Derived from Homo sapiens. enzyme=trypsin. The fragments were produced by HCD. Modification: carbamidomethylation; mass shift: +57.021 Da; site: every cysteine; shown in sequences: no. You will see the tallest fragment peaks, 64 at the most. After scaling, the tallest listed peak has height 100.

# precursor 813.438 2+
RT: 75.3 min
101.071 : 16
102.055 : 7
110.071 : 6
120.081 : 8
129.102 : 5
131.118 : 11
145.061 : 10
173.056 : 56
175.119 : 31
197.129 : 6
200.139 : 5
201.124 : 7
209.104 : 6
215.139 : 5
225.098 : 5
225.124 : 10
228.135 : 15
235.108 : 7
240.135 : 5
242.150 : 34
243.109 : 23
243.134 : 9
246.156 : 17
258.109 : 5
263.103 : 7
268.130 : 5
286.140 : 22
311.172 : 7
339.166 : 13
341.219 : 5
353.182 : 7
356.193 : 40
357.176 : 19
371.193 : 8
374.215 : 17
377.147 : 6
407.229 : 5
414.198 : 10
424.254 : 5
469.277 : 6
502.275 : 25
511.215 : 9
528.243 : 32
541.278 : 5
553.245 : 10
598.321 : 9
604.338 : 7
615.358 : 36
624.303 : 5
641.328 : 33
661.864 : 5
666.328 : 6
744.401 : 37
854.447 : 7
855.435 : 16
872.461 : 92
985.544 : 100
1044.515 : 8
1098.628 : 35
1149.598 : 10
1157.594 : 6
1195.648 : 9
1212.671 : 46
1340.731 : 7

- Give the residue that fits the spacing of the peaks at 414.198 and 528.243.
  Subtraction gives 114.045, which matches the residue mass of asparagine (N) (114.043).

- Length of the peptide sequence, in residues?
  A total of 13 residues.

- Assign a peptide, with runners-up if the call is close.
  (carb)-ELQNLIQELQQAR, 99%

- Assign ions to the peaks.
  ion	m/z
y8	985.544
y7	872.461
b1	173.056
y10	1212.671
internal LQN	356.193
y6	744.401
y5	615.358
y9	1098.628
internal LQ	242.150
b5	641.328
b4	528.243
y1	175.119
y4	502.275
internal QN	243.109
b2	286.140
y3	374.215
y2	246.156
imm. Q	101.071
y7-NH3	855.435
internal NL	228.135
b3	414.198
a1	145.061
internal EL-H2O	225.124
internal EL	243.134
b4-NH3	511.215
y10-NH3	1195.648
internal IQE	371.193
internal IQE-H2O	353.182
y11	1340.731
imm. E	102.055
y7-H2O	854.447
internal LQNL	469.277
internal QE	258.109
internal NLI	341.219
b2-H2O	268.130
y11-H2O^2	661.864
internal EL-CO	215.139
internal NL-CO	200.139
b5-NH3	624.303

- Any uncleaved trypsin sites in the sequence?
  Zero missed sites.